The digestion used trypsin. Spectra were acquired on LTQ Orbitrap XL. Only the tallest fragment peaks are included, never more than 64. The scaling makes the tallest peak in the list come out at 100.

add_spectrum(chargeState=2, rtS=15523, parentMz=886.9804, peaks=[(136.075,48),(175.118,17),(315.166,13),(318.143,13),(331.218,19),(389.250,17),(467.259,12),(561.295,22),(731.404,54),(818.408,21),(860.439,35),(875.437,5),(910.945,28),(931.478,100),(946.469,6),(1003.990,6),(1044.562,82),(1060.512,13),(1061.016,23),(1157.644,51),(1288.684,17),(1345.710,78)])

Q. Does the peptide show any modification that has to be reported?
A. None to report.

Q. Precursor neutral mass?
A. Evaluating 2 × (m/z − 1.00728) gives 1771.946 Da.

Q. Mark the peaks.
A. {"y1": 175.118, "b4": 315.166, "y3": 389.250, "b6-H2O": 467.259, "y5": 561.295, "y7": 731.404, "y8": 860.439, "y9": 931.478, "y10": 1044.562, "y11": 1157.644, "y12": 1288.684, "y13": 1345.710}

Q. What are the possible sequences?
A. SAVGLGMLLAEGIGDTIR [confident, 99%]

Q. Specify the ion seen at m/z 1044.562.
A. Assignment for m/z 1044.562: y10, i.e. the last 10 residues (LAEGIGDTIR), charge 1+.

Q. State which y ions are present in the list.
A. y1, y3, y5, y7, y8, y9, y10, y11, y12 and y13.

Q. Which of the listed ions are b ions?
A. b4.